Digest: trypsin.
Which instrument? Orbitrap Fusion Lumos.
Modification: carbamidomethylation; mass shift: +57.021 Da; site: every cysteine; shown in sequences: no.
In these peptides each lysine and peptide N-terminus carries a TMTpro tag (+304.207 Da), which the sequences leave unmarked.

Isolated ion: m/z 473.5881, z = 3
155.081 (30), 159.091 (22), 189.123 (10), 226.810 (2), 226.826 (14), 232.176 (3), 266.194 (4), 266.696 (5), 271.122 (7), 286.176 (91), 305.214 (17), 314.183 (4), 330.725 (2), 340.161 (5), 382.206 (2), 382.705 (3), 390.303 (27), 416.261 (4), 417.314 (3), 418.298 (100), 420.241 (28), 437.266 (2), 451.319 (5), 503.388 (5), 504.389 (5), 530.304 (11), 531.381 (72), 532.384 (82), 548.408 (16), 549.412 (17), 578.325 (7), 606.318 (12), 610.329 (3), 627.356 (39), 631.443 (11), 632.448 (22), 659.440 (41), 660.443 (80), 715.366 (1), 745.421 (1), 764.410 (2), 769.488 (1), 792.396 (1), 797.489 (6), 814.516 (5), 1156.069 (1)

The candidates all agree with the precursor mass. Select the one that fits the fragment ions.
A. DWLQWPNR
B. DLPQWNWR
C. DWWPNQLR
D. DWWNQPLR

C fits best.

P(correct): 99%
Marked peaks: {"159.091": "W immonium", "305.214": "intact tag", "314.183": "y5^2+", "416.261": "y3", "420.241": "b1", "530.304": "y4", "578.325": "a2", "606.318": "b2", "610.329": "y5-17", "627.356": "y5", "764.410": "a3", "792.396": "b3"}